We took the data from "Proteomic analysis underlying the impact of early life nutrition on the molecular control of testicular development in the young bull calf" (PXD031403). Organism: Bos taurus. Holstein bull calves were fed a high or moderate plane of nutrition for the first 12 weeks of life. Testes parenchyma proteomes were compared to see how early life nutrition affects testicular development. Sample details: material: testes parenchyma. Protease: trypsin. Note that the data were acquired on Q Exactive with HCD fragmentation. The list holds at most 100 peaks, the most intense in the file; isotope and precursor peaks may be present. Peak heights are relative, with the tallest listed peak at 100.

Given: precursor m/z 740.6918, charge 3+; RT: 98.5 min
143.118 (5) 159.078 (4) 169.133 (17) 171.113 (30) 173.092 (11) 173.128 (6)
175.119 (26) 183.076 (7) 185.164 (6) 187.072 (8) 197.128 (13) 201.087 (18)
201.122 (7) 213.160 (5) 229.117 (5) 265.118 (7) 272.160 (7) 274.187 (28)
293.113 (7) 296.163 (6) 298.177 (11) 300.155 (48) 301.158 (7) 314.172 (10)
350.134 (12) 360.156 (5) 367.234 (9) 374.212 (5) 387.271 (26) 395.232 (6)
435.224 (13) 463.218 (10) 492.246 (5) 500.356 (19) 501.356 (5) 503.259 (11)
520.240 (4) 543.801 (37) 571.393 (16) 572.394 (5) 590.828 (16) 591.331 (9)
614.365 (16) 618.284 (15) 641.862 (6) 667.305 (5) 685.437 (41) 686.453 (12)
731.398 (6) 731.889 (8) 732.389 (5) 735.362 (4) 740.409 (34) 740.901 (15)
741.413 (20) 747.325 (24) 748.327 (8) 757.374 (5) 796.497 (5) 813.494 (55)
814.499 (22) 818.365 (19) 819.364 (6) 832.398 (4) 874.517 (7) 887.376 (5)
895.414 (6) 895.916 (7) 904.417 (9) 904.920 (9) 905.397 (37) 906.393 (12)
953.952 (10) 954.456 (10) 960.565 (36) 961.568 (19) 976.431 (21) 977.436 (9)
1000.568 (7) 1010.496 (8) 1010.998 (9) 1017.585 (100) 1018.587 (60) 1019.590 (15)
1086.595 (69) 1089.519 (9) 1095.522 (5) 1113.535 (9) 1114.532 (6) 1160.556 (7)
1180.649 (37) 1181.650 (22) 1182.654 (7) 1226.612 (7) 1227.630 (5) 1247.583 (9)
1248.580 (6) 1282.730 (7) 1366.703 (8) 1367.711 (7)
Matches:
#1 EALVEFFHSALASAEDEQAR	99%
PTMs: none | Monoisotopic mass: 2219.0495 Da | Observed mass: 2219.054 Da
Annotation: 905.40 is y8, 175.12 is y1, 747.33 is y6, 976.43 is y9, 818.37 is y7, 201.09 is b2, 618.28 is y5, 906.39 is y8 isotope, 503.26 is y4, 173.09 is a2, 954.46 is y17++ isotope, 953.95 is y17++, 314.17 is b3, 977.44 is y9 isotope, 904.42 is y16++, 1113.54 is b10-H2O, 1247.58 is y12, 1011.00 is y18++ isotope, 904.92 is y16++ isotope, 1089.52 is y10, 748.33 is y6 isotope, 1010.50 is y18++, 1160.56 is y11, 272.16 is int(SAL), 183.08 is b2-H2O, 895.92 is y16-H2O++ isotope, 1226.61 is b11-H2O, 395.23 is b4-H2O, 296.16 is b3-H2O, 1114.53 is b10-H2O isotope, 895.41 is y16-H2O++, 819.36 is y7 isotope, 1248.58 is y12 isotope, 374.21 is y3
Probable co-eluting peptide: LGEYGFQNALIVR [z=2] - 171.11 is b2, 274.19 is y2, 300.16 is b3, 387.27 is y3, 463.22 is b4, 500.36 is y4, 520.24 is b5, 571.39 is y5, 685.44 is y6, 813.49 is y7, 960.57 is y8, 1017.59 is y9, 1180.65 is y10